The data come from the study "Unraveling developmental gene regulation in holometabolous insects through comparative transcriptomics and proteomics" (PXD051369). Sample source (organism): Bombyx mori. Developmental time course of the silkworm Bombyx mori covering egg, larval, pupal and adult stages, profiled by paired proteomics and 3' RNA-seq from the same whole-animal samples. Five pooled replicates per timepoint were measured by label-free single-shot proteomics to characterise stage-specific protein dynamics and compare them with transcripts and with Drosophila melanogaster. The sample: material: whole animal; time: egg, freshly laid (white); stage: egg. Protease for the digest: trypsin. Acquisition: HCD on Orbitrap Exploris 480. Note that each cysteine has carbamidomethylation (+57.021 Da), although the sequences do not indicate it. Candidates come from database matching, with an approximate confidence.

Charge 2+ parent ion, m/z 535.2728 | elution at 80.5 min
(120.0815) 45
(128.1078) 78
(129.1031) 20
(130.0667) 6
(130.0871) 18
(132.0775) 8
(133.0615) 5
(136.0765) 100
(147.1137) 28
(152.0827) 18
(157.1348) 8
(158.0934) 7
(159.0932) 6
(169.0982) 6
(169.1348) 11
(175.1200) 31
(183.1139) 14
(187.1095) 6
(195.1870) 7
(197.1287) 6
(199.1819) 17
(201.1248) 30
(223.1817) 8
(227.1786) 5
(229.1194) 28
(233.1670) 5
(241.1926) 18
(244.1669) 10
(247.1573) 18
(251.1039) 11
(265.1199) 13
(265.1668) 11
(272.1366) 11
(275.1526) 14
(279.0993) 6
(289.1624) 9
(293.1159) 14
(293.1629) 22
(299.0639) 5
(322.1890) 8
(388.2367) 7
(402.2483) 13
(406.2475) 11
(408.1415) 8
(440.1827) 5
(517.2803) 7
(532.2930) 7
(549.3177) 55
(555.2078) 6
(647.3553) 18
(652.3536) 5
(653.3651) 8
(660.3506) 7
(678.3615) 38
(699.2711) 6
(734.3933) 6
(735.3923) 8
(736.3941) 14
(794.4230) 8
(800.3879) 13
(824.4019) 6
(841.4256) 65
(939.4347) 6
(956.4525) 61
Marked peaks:
| m/z | ion |
|---|---|
| 175.1200 | y1 +R |
| 289.1624 | y2 +N |
| 402.2483 | y3 +L |
| 549.3177 | y4 +F |
| 678.3615 | y5 +E |
| 841.4256 | y6 +Y |
| 956.4525 | y7 +D |
| 229.1194 | b2 +ID |
| 158.0934 | y1-NH3 |
| 272.1366 | y2-NH3 |
| 532.2930 | y4-NH3 |
| 660.3506 | y5-H2O |
| 824.4019 | y6-NH3 |
| 939.4347 | y7-NH3 |
| 201.1248 | a2 |
| 251.1039 | internal DY-CO |
| 265.1199 | internal YE-CO |
| 279.0993 | internal DY |
| 293.1159 | internal YE |
| 408.1415 | internal DYE |
| 440.1827 | internal YEF |
| 555.2078 | internal DYEF |
| 120.0815 | imm. F |
| 136.0765 | imm. Y |
What it could be:
1. IDYEFLNR (confidence 99%)
Elemental formula: C49H72N12O15
Theoretical neutral mass: 1068.5240 Da
Mass error: +6.6 ppm
Share of listed intensity explained: 54%
Bond coverage: 7 of 7
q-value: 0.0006
Measured neutral mass: 1068.531 Da
Order not shown by the fragments: none